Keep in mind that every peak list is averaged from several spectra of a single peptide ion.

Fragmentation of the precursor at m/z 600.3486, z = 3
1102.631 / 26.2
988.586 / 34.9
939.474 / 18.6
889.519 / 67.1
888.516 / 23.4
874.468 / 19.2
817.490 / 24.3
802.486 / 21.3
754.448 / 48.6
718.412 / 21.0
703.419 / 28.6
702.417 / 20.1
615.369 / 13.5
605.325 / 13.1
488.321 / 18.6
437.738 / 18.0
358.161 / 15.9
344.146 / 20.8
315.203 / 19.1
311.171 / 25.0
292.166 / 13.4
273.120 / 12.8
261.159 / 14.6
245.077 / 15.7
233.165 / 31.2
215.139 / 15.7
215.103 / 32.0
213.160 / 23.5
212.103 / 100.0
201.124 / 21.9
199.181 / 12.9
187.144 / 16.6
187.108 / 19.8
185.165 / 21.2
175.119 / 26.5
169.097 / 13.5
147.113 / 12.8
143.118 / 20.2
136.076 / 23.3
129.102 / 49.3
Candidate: VDELLALYKPGVVSPAK 0.90
Modified residues: none
Molecular formula: C84H139N19O24
Bonds covered: 5 of 16
Protein: DNA adenine methylase (dam, P0AEE8)
Location: 261-277
Residues the ladder does not order: V1-D2, A6-S14, P15-A16
Fragment annotation: 129.102 (y1-H2O), 215.103 (b2), 136.076 (imm. Y), 201.124 (y2-NH3), 344.146 (b3), 187.108 (a2), 315.203 (y3), 358.161 (internal DEL), 615.369 (y12 2+), 147.113 (y1)

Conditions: Origin (species): Escherichia coli. Fragment ions were generated by HCD.